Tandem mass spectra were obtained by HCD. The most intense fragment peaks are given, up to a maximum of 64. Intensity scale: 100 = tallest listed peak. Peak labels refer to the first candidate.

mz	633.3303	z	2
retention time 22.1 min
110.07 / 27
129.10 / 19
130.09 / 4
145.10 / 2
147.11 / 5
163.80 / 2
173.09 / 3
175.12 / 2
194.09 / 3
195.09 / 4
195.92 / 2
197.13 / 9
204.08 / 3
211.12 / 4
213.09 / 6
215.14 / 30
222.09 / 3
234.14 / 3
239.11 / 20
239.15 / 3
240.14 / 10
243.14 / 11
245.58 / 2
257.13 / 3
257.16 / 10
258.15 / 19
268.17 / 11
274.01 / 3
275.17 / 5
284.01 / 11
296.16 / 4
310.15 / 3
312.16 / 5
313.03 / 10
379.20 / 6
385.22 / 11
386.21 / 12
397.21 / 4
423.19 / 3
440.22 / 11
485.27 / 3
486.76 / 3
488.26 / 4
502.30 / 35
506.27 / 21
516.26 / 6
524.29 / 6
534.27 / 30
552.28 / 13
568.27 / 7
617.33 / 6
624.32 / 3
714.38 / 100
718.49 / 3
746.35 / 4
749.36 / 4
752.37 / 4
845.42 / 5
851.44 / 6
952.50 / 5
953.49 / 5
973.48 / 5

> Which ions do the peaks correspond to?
{"y(1)+ +K": 147.11, "y(2)+ +Q": 275.17, "y(4)+ +VQ": 502.30, "y(5)+ +D": 617.33, "y(6)+ +P": 714.38, "y(7)+ +H": 851.44, "y(8)+ +T": 952.50, "b(2)+ +EL": 243.14, "b(5)+ +ATH": 552.28, "y(1)-H2O+": 129.10, "y(1)-NH3+": 130.09, "y(2)-H2O+": 257.16, "y(2)-NH3+": 258.15, "y(3)-H2O+": 385.22, "y(3)-NH3+": 386.21, "y(4)-NH3+": 485.27, "b(3)-H2O+": 296.16, "b(4)-H2O+": 397.21, "b(5)-H2O+": 534.27, "b(7)-H2O+": 746.35, "b(8)-H2O+": 845.42, "b(9)-H2O+": 973.48, "a(2)+": 215.14, "a(5)+": 524.29, "parent-H2O++": 624.32, "int(AT-CO)": 145.10, "int(AT)": 173.09, "int(TH-CO)": 211.12, "int(PD)": 213.09, "int(TH)": 239.11, "int(QQ)": 257.13, "int(ATH)": 310.15, "int(PDV)": 312.16, "int(PDVQ)": 440.22, "int(PDVQQ)": 568.27, "immonium H": 110.07}

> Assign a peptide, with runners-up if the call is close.
ELATHPDVQQK
Conf.: firm

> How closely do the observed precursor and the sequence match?
Since the calculated m/z is 633.3279, the error works out to +3.9 ppm.